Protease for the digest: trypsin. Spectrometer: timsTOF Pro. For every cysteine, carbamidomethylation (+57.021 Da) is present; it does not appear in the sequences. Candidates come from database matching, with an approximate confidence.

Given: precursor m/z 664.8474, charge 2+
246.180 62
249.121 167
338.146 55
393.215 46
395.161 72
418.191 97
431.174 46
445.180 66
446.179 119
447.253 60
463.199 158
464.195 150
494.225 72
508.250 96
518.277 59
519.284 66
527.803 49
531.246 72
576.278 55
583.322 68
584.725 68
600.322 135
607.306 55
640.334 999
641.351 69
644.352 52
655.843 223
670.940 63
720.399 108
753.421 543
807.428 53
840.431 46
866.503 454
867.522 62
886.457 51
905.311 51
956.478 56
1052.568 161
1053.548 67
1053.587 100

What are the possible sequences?
EFWLLGHAEVK (prob. 99%)

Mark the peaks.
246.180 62 y2
249.121 167 a2
338.146 55 int HAE
393.215 46 unknown
395.161 72 unknown
418.191 97 unknown
431.174 46 unknown
445.180 66 b3-H2O
446.179 119 unknown
447.253 60 unknown
463.199 158 b3
464.195 150 unknown
494.225 72 unknown
508.250 96 unknown
518.277 59 y9-NH3++
519.284 66 unknown
527.803 49 unknown
531.246 72 unknown
576.278 55 b4
583.322 68 y5
584.725 68 unknown
600.322 135 y10++
607.306 55 unknown
640.334 999 y6
641.351 69 unknown
644.352 52 unknown
655.843 223 prec-H2O++
670.940 63 unknown
720.399 108 unknown
753.421 543 y7
807.428 53 unknown
840.431 46 unknown
866.503 454 y8
867.522 62 unknown
886.457 51 unknown
905.311 51 unknown
956.478 56 unknown
1052.568 161 y9
1053.548 67 unknown
1053.587 100 unknown

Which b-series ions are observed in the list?
b3 and b4.

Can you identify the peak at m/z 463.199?
That's b3 at m/z 463.199, in other words the first 3 residues (EFW), charge 1+.

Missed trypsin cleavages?
No.